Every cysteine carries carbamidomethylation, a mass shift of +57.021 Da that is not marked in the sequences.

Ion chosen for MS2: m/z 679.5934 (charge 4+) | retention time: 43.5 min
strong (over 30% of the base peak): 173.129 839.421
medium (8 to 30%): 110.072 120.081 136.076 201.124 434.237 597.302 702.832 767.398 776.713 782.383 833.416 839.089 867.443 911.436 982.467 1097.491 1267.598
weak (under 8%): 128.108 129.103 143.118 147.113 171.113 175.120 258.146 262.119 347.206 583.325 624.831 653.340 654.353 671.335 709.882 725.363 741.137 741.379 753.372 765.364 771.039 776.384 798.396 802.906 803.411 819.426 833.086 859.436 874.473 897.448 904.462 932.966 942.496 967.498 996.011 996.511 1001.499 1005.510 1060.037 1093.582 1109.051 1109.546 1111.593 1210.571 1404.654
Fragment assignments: y1 at 175.120; y3 at 347.206; y4 at 434.237; y5 at 597.302; y6 at 725.363; y7 at 782.383; y8 at 911.436; y9 at 982.467; y10 at 1097.491; y11 at 1210.571; y12 at 1267.598; y13 at 1404.654; y13^2 at 702.832; y16^2 at 859.436; y17^2 at 932.966; y18^2 at 1001.499; y20^2 at 1109.051; y23^3 at 839.089; b2 at 201.124; b3 at 258.146; b10 at 1111.593; b18^2 at 967.498; b19^2 at 996.011; b20^2 at 1060.037; y7-17 at 765.364; b10-18 at 1093.582; a2 at 173.129; internal-LG-28 at 143.118; internal-LG at 171.113; imm. H at 110.072; imm. F at 120.081; imm. Y at 136.076; y23^3 13C at 839.421; b19^2 13C at 996.511; y20^2 13C at 1109.546
Peptide call: SLGLQNTHFLTVHGLDAEGQYSTAR, confident
Theoretical neutral mass: 2714.3412 Da; Order not fixed by the main ion series: S1-L2, L4-Q5, N6-T7, T11-V12, T23-A24

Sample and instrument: Proteins were proteolysed with trypsin. The measurements used Orbitrap Fusion Lumos as the mass spectrometer and HCD for fragmentation.